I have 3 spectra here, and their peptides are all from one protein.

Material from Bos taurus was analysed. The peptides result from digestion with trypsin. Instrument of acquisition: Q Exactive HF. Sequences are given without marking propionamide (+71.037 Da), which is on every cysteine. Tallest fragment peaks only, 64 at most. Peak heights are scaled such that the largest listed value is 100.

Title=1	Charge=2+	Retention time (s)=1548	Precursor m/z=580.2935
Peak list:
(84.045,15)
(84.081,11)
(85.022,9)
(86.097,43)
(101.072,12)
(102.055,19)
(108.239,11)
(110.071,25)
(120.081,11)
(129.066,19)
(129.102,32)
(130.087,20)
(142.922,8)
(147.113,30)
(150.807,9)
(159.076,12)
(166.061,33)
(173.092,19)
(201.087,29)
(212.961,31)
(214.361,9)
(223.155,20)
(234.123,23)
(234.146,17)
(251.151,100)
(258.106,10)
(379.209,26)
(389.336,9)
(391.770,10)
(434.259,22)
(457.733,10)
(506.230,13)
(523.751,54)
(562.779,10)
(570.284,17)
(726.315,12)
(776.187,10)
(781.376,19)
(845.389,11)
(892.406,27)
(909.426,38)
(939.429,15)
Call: LHQMTDLSSK
Assignment confidence: very strong
Alternatives: none close
Ion assignments: 84.045 [Imm-Q-NH3]; 84.081 [Imm-K-NH3]; 86.097 [Imm-L/I]; 101.072 [Imm-Q]; 110.071 [Imm-H]; 129.102 [y1-H2O]; 130.087 [y1-NH3]; 147.113 [y1]; 223.155 [a2]; 234.146 [y2]; 251.151 [b2]; 379.209 [b3]; 434.259 [y4]; 523.751 [y9(2+)]; 781.376 [y7]; 892.406 [y8-NH3]; 909.426 [y8]

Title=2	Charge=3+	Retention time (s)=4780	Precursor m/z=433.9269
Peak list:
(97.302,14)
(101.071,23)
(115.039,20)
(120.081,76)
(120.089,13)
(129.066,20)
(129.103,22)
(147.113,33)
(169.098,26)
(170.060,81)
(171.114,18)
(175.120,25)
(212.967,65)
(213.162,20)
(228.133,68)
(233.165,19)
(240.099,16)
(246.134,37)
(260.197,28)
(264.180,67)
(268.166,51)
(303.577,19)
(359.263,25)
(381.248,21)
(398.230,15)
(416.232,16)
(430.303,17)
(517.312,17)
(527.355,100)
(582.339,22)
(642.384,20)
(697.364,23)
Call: GAVLFGLDPAVIK
Assignment confidence: very strong
Alternatives: none close
Ion assignments: 101.071 [a2]; 120.081 [Imm-F]; 129.066 [b2]; 129.103 [y1-H2O]; 147.113 [y1]; 169.098 [PA internal]; 171.114 [AV internal]; 213.162 [VL internal]; 228.133 [b3]; 260.197 [y2]; 264.180 [y5(2+)]; 268.166 [PAV internal]; 359.263 [y3]; 381.248 [PAVI internal]; 398.230 [y8-NH3(2+)]; 430.303 [y4]; 527.355 [y5]; 642.384 [y6]

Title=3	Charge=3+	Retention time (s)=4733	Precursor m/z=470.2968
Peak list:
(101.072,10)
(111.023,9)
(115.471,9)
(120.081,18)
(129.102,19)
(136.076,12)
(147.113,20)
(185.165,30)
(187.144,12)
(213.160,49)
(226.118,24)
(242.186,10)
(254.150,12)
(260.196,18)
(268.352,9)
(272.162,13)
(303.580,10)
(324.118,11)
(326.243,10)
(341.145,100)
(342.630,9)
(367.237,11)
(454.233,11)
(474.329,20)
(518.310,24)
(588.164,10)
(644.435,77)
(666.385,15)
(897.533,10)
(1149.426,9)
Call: VIIPQDVGLTILK
Assignment confidence: very strong
Alternatives: none close
Ion assignments: 101.072 [Imm-Q]; 129.102 [y1-H2O]; 147.113 [y1]; 185.165 [a2]; 187.144 [y3(2+)]; 213.160 [b2]; 226.118 [PQ internal]; 242.186 [y2-H2O]; 254.150 [GLT-H2O internal]; 260.196 [y2]; 272.162 [GLT internal]; 326.243 [b3]; 341.145 [PQD internal]; 454.233 [IPQD internal]; 474.329 [y4]; 644.435 [y6]; 666.385 [b6]

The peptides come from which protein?
Heat shock 70 kDa protein 12A (HSPA12A, A0AAA9RXG1).

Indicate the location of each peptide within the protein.
LHQMTDLSSK (268-277), VIIPQDVGLTILK (521-533), GAVLFGLDPAVIK (534-546).

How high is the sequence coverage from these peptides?
Covered residues: 36/692 (5%).